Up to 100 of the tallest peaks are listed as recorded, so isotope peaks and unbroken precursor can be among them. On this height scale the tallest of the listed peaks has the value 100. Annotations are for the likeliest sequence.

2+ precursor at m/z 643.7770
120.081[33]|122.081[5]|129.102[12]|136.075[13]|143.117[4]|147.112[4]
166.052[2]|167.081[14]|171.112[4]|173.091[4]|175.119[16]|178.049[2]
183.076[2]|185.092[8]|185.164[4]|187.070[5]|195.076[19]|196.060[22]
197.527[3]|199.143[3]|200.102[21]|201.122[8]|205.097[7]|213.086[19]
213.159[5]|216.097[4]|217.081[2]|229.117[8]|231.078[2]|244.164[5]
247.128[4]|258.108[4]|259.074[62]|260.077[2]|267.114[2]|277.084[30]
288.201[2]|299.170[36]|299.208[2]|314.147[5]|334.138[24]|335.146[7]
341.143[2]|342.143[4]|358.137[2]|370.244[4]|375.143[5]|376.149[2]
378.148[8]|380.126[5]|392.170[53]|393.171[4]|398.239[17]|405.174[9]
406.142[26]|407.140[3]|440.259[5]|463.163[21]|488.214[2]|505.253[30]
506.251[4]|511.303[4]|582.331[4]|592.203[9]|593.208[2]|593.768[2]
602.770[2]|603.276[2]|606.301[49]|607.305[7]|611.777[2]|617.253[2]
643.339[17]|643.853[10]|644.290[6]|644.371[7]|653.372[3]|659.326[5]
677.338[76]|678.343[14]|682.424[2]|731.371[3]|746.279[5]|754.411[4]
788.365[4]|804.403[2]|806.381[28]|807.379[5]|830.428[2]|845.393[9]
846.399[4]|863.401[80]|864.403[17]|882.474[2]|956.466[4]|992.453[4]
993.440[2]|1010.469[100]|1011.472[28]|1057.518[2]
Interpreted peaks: 175.12: y1 +R | 335.15: y2 +C[Carbamidomethyl] | 392.17: y3 +G | 505.25: y4 +I | 606.30: y5 +T | 677.34: y6 +A | 806.38: y7 +E | 863.40: y8 +G | 1010.47: y9 +F | 277.08: b2 +EM[Oxidation] | 375.14: y3-NH3 | 659.33: y6-H2O | 788.37: y7-H2O | 845.39: y8-H2O | 992.45: y9-H2O | 993.44: y9-NH3 | 213.09: b2-CH4SO | 259.07: b2-H2O | 406.14: b3-H2O | 463.16: b4-H2O | 592.20: b5-H2O | 617.25: b6-CH4SO | 611.78: parent-CH4SO 2+ | 143.12: internal IG-CO | 171.11: internal IG | 173.09: internal AT | 187.07: internal GE | 205.10: internal FG | 258.11: internal GEA | 334.14: internal FGE | 405.17: internal FGEA | 120.08: F immonium | 260.08: b2-H2O iso1 | 376.15: y3-NH3 iso1 | 393.17: y3 iso1 | 593.21: b5-H2O iso1 | 607.31: y5 iso1 | 678.34: y6 iso1 | 807.38: y7 iso1 | 846.40: y8-H2O iso1 | 864.40: y8 iso1 | 1011.47: y9 iso1
Sequence: EM[Oxidation]FGEATIGC[Carbamidomethyl]R
How sure: 99%
Close rivals: none
Modifications: oxidation on M2 and carbamidomethylation on C10
Mass error: -2.8 ppm
Share of listed intensity explained: 70%
Taxon: Stylophora pistillata
Measured neutral mass: 1285.539 Da
Residues whose order the peaks leave open: E1-M2

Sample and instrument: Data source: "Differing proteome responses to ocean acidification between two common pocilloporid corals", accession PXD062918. Material from Stylophora pistillata was analysed. Tissue lysed in 5% SDS buffer with grinding and sonication, reduced (DTT), alkylated (IAA), ethanol-precipitated, digested with trypsin, C18 SPE desalted; label-free LC-MS/MS on Q Exactive HF (P. damicornis) and Orbitrap Fusion Lumos. Sample details: material: whole body tissue; treatment: seawater pCO2 ~940 ppm; time: 62 days; medium: seawater at 28 C; method: Q Exactive HF, label-free. Peptides were generated by digestion with trypsin. Fragmentation mode: HCD.